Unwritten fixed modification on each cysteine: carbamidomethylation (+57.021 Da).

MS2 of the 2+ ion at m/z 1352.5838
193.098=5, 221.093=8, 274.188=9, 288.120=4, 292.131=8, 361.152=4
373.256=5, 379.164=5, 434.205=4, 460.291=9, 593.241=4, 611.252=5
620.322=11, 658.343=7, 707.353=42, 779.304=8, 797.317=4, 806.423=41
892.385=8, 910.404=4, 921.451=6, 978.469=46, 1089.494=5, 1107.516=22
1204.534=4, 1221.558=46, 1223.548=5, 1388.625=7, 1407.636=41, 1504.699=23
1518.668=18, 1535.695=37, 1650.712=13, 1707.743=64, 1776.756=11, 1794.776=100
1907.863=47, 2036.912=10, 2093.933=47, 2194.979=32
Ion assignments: a(2) 193.098 | b(2) 221.093 | y(2) 274.188 | int TGE 288.120 | b(3) 292.131 | b(4)-H2O 361.152 | y(3) 373.256 | b(4) 379.164 | y(4) 460.291 | b(6)-H2O 593.241 | b(6) 611.252 | y(5) 620.322 | y(6) 707.353 | b(8)-H2O 779.304 | b(8) 797.317 | y(7) 806.423 | b(9)-H2O 892.385 | b(9) 910.404 | y(8) 921.451 | y(9) 978.469 | y(10)-H2O 1089.494 | y(10) 1107.516 | y(11)-NH3 1204.534 | y(11) 1221.558 | y(12) 1407.636 | y(13)-NH3 1518.668 | y(13) 1535.695 | y(14) 1650.712 | y(15) 1707.743 | y(16)-H2O 1776.756 | y(16) 1794.776 | y(17) 1907.863 | y(18) 2036.912 | y(19) 2093.933 | y(20) 2194.979
Plausible peptides:
* GYASMTGELSGDQWNEGDVSCSVVR	0.99
Modifications: only the fixed ones
Elemental formula: C111H170N32O43S2
Calculated monoisotopic mass: 2703.1541 Da
Share of listed intensity explained: 94%
Source protein: Adenylosuccinate lyase (purB, A0ABY3ZEC3)
Location: 305-329
Precursor neutral mass: 2703.153 Da
Order not fixed by the main ion series: G1-Y2, V24-R25

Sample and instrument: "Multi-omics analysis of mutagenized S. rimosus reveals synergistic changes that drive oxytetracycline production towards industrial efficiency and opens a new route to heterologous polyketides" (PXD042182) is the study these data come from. The sample originates from Streptomyces rimosus subsp. rimosus. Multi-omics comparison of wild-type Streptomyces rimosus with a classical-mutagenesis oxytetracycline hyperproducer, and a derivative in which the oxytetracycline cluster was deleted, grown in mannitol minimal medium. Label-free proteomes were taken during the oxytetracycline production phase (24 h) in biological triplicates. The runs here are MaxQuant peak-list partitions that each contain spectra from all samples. The proteins underwent trypsin digestion. Note that the instrument was Q Exactive HF. The software merged each recognised isotope cluster into one peak at charge 1.